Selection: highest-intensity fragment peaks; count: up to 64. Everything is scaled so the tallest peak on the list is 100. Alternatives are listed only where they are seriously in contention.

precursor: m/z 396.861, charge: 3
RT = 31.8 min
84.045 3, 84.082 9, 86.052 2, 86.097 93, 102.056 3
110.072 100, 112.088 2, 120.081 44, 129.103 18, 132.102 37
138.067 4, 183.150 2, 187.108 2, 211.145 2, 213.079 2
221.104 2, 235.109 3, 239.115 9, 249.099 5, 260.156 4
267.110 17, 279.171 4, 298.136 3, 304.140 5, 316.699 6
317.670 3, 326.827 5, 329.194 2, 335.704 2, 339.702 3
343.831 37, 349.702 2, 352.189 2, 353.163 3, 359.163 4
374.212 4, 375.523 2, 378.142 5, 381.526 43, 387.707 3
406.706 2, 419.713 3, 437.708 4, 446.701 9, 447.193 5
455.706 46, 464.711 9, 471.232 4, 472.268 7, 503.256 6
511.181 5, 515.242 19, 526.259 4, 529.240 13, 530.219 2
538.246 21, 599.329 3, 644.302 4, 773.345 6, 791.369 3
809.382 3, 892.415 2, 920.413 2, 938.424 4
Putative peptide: HEEDRKDFL (confidence 99%)
Modified residues: none | Elemental formula: C51H77N15O18 | Calculated monoisotopic mass: 1187.5571 Da | Cleavages seen: 5 of 8 | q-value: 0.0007 | Protein's organism: Homo sapiens | Residues whose order the peaks leave open: E3-D4, R5-D7
What each peak is: 110.072: imm(H) | 86.097: imm(L/I) | 455.706: b7^2 | 120.081: imm(F) | 132.102: y1 | 267.110: b2 | 529.240: b8^2 | 84.082: imm(K-NH3) | 446.701: b7-H2O^2 | 239.115: a2 | 249.099: b2-H2O | 378.142: b3-H2O | 447.193: b7-NH3^2 | 511.181: b4 | 279.171: y2 | 526.259: y8^2 | 339.702: y5^2 | 102.056: imm(E) | 84.045: imm(E-H2O) | 530.219: internal-EEDR | 112.088: imm(R-NH3)

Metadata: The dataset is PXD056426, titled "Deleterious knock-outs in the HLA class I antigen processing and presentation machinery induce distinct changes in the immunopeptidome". This sample is of Homo sapiens origin. The study examines how knocking out single genes of the HLA class I antigen processing and presentation machinery (B2M, TAP1, TAP2, TAPBP, IRF2, PDIA3, ERAP1, GANAB, SPPL3, CANX, CALR) in isogenic HAP1 cells changes the presented immunopeptidome compared with wild type cells. Three biological replicates per clone were immunoprecipitated for HLA-I peptides and measured by DDA and DIA, alongside shotgun proteomics. The sample: strain: HAP1; material: cultured cells; extract: HLA class I immunopeptides (W6/32 immunoprecipitation). The peptides were measured without protease digestion. Fragment spectra were generated by HCD and measured on Q Exactive HF.